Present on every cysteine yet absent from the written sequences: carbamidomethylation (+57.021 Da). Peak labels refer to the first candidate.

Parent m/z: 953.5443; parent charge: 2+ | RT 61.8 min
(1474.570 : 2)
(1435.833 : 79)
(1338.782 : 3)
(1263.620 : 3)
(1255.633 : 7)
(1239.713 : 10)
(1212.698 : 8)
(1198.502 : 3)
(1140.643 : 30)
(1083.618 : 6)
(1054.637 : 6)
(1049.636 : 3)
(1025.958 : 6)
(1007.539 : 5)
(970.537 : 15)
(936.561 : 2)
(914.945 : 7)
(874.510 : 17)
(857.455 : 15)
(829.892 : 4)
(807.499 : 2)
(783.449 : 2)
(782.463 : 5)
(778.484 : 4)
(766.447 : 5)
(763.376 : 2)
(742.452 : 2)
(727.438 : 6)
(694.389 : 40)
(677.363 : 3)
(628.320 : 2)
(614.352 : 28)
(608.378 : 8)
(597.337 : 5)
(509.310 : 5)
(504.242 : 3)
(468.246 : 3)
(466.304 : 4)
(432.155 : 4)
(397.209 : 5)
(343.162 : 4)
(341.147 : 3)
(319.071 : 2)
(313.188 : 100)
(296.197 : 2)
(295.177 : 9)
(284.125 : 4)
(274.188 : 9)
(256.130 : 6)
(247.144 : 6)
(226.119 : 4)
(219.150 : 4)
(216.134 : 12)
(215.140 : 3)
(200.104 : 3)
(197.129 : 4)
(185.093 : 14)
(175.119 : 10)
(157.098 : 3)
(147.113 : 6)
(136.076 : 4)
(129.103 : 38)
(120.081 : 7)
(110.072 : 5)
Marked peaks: 129.103: int. VG-CO; 136.076: Imm-Y; 157.098: int. VG; 175.119: y1+; 185.093: int. PS; 197.129: int. PV; 216.134: int. SK; 256.130: b3+; 274.188: y2+; 295.177: int. PSK-H2O; 296.197: int. PVV; 313.188: int. PSK; 343.162: b4+; 466.304: int. PVVGI; 509.310: int. PSKPV; 597.337: y5+; 608.378: int. PSKPVV; 677.363: y6-NH3+; 694.389: y6+; 766.447: b8+; 782.463: y14++; 857.455: y7+; 874.510: y16++; 936.561: b10+; 970.537: y8+; 1049.636: b11+; 1083.618: y9+; 1140.643: y10+; 1212.698: b12+; 1239.713: y11+; 1338.782: y12+; 1435.833: y13+
Best match: SAPSKPVVGIIYPPPEVR
Est. probability: 99%
Next best: n/a
Modifications: none
Theoretical neutral mass: 1905.0724 Da
Intensity explained: 76%
Bond coverage: 14 of 17
Protein: Splicing factor 3A subunit 1 (SF3A1, Q15459)
Residues: 33-50
Taxon: Homo sapiens
Order not fixed by the main ion series: S1-A2, P14-E16

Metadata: Sample from Homo sapiens. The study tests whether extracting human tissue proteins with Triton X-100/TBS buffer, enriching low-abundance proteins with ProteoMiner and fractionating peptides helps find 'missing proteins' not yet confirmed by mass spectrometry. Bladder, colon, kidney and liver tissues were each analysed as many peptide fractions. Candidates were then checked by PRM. Experimental condition: material: bladder tissue; method: LC-MS/MS, Q Exactive HF. Dissociation method: HCD.